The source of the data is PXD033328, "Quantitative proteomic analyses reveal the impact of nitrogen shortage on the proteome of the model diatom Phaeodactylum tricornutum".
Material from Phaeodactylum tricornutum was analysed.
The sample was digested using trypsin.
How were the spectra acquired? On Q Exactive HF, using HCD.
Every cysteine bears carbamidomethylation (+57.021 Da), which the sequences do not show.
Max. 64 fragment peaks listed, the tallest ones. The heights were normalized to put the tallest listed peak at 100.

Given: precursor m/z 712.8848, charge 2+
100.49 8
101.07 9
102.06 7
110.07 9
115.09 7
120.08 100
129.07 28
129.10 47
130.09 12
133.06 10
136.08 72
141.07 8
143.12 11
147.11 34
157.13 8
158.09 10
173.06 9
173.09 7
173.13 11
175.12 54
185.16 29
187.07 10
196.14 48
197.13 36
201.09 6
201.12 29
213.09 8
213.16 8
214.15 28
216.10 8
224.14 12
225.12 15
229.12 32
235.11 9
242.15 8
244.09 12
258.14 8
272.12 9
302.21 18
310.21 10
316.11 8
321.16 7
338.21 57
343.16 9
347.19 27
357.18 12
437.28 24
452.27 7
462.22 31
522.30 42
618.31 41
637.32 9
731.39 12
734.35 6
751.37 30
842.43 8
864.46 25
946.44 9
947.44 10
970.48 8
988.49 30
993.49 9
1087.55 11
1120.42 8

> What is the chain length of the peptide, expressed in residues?
Peptide length = 13 residues.

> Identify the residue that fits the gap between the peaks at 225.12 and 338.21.
The residue matching the gap of 113.09 is leucine or isoleucine (L/I), residue mass 113.08.

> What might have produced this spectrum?
  [Gln->pyro-Glu]-QIIVEQLGVDAEK, 0.99

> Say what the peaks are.
101.07 -> immonium Q; 102.06 -> immonium E; 129.10 -> y1-H2O+; 130.09 -> y1-NH3+; 147.11 -> y1+; 197.13 -> a2+; 225.12 -> b2+; 258.14 -> y2-H2O+; 272.12 -> internal GVD; 310.21 -> a3+; 316.11 -> internal DAE; 338.21 -> b3+; 343.16 -> internal GVDA; 347.19 -> y3+; 357.18 -> internal VEQ; 437.28 -> b4+; 462.22 -> y4+; 618.31 -> y6+; 731.39 -> y7+; 842.43 -> y8-NH3+; 970.48 -> y9-H2O+; 988.49 -> y9+; 1087.55 -> y10+

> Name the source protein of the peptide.
Acyl carrier protein (PTTT1_LOCUS28908, A0A8J9SYI6), residues 5 to 17.

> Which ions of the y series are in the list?
y1, y3, y4, y6, y7, y9 and y10.

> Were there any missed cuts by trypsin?
None present.

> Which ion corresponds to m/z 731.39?
m/z 731.39, ion y7+, the last 7 residues (LGVDAEK), charge 1+.